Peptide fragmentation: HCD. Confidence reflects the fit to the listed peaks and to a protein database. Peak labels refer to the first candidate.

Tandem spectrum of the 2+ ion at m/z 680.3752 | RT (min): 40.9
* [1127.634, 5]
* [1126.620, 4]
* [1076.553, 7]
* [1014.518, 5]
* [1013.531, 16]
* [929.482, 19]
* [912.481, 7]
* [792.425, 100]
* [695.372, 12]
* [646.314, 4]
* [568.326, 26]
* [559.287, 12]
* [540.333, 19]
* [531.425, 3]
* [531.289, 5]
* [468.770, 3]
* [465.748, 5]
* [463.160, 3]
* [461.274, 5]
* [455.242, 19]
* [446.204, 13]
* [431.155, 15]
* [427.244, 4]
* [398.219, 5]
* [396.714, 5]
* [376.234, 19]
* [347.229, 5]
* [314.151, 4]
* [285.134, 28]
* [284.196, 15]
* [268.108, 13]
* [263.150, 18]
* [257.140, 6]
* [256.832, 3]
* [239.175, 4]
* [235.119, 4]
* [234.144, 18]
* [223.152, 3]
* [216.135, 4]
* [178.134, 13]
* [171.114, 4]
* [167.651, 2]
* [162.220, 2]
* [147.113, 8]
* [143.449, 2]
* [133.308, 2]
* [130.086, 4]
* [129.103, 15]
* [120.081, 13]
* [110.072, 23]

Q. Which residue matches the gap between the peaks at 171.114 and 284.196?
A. The step is 113.082; leucine or isoleucine (L/I) has residue mass 113.084 and matches it.

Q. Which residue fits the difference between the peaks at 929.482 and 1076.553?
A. They sit 147.071 apart, and that matches phenylalanine (F) (residue mass 147.068).

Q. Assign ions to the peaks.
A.
- 147.11: y1
- 234.14: y2
- 347.23: y3
- 461.27: y4
- 695.37: y6
- 792.43: y7
- 396.71: y7 2+
- 929.48: y8
- 1076.55: y9
- 171.11: b2
- 284.20: b3
- 568.33: b5
- 1013.53: b9
- 1126.62: b10
- 129.10: y1-H2O
- 130.09: y1-NH3
- 216.14: y2-H2O
- 540.33: a5
- 235.12: int. HP
- 257.14: int. FH-CO
- 285.13: int. FH
- 398.22: int. IFH
- 446.20: int. PSFN
- 455.24: int. GIFH
- 559.29: int. PSFNL
- 110.07: imm H
- 120.08: imm F

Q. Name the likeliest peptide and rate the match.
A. IGIFHPSFNLSK - 0.99

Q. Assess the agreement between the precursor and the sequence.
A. The m/z should be 680.3746 in theory, so the error is +0.9 ppm.

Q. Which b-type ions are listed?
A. b2, b3, b5, b9 and b10.

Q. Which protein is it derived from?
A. 1-acylglycerol-3-phosphate O-acyltransferase PNPLA3 (PNPLA3, Q9NST1), residues 81 to 92.